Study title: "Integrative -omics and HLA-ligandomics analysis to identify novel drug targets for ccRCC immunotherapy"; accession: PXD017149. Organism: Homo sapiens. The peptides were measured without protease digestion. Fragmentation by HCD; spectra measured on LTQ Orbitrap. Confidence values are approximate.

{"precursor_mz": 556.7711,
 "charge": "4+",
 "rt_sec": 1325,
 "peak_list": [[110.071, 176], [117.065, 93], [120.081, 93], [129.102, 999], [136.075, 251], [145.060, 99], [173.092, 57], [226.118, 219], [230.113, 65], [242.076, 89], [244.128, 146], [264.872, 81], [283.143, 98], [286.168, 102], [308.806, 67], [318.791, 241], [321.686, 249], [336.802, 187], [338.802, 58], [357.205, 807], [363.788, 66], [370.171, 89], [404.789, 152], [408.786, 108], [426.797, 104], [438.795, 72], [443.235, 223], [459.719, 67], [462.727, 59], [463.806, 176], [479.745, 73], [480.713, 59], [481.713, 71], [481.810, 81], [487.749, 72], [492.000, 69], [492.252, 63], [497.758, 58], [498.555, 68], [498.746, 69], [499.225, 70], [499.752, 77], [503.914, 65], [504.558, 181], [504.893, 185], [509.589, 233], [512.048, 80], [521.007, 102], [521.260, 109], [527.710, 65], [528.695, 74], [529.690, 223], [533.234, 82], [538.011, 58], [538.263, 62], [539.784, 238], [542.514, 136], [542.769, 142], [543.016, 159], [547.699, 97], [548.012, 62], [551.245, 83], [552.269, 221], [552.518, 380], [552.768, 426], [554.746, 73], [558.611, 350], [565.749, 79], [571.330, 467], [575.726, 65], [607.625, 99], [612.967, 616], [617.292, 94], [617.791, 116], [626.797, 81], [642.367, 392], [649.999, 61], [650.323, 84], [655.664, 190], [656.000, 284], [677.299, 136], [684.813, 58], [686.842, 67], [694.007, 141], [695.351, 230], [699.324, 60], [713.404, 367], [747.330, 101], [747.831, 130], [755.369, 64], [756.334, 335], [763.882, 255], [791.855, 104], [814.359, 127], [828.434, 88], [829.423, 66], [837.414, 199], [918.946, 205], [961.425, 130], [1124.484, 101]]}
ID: GSDKYFHARGNYDAAKRGPGG 99%
Modifications: none | Molecular formula: C96H142N32O30 | Error: -0.7 ppm | Explained intensity: 62% | Cleavages seen: 14 of 20 | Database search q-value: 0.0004 | Order not shown by the fragments: A8-N11, R17-G18, P19-G21
Peaks accounted for: 110.07 (imm(H)) | 117.07 (a2) | 120.08 (imm(F)) | 136.08 (imm(Y)) | 145.06 (b2) | 230.11 (y3) | 242.08 (b3-H2O) | 244.13 (internal DK) | 286.17 (y6(2+)) | 321.69 (y7(2+)) | 357.21 (y8(2+)) | 370.17 (b4-H2O) | 443.24 (y5) | 492.00 (y18(4+)) | 492.25 (y18(4+) isotope) | 504.56 (b13(3+)) | 504.89 (b13(3+) isotope) | 509.59 (y15(3+)) | 533.23 (b5-H2O) | 542.51 (y20(4+)) | 542.77 (y20(4+) isotope) | 543.02 (y20(4+) 2nd isotope) | 551.25 (b5) | 552.27 (p-H2O(4+)) | 552.52 (p-NH3(4+)) | 552.77 (p-NH3(4+) isotope) | 558.61 (y16(3+)) | 571.33 (y6) | 612.97 (y17(3+)) | 617.29 (b11(2+)) | 617.79 (b11(2+) isotope) | 642.37 (y7) | 655.66 (y18(3+)) | 656.00 (y18(3+) isotope) | 686.84 (y14-NH3(2+)) | 694.01 (y19(3+)) | 695.35 (y14(2+)) | 713.40 (y8) | 747.33 (b13-H2O(2+)) | 747.83 (b13-H2O(2+) isotope) | 755.37 (y15-NH3(2+)) | 756.33 (b13(2+)) | 763.88 (y15(2+)) | 791.86 (b14(2+)) | 828.43 (y9) | 837.41 (y16(2+)) | 918.95 (y17(2+))